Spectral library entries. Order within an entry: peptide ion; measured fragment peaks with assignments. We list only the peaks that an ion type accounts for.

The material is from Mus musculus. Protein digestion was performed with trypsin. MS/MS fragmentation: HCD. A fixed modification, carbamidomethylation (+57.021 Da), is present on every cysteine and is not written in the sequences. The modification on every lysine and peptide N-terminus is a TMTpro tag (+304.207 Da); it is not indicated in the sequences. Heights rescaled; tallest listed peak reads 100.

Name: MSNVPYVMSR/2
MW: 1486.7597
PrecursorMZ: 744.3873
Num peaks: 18
175.119 34 y1
245.124 14 y2-NH3
305.215 12 intact tag
360.192 20 int(VPY)
376.164 15 y3-NH3
408.260 11 a1
436.256 38 b1
637.330 57 b3
708.404 31 a4
735.875 12 p-NH3 2+
736.398 100 b4
752.375 77 y6
851.444 20 y7
965.489 18 y8
996.514 25 b6
1052.519 62 y9
1095.582 22 b7
1226.626 12 b8
Probability correct: 0.99

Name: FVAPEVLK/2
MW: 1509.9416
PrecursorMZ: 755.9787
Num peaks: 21
227.103 4 int(PE)
305.214 15 intact tag
326.171 4 int(PEV)
424.288 17 a1
451.320 43 y1
452.283 58 b1
523.357 8 a2
551.351 55 b2
564.404 25 y2
594.393 5 a3
622.388 76 b3
663.472 15 y3
746.973 5 p-H2O 2+
792.515 4 y4
848.484 18 b5
889.568 100 y5
919.557 4 a6
947.552 22 b6
960.604 46 y6
1059.673 24 y7
1060.634 21 b7
Probability correct: 0.99

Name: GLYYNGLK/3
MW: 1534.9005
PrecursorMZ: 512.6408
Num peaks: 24
136.076 100 immonium Y
144.077 3 int(NG-CO)
172.072 5 int(NG)
250.119 2 int(YN-CO)
278.114 9 int(YN)
285.156 2 int(NGL)
305.214 3 intact tag
335.135 3 int(YNG)
362.236 5 b1
447.326 5 a2
451.320 96 y1
475.321 30 b2
564.405 14 y2
610.389 9 a3
621.426 22 y3
638.384 92 b3
718.443 6 y4-NH3
735.469 8 y4
773.452 6 a4
801.447 27 b4
881.506 2 y5-NH3
915.491 5 b5
954.501 3 b6-H2O
972.512 21 b6
Probability correct: 0.99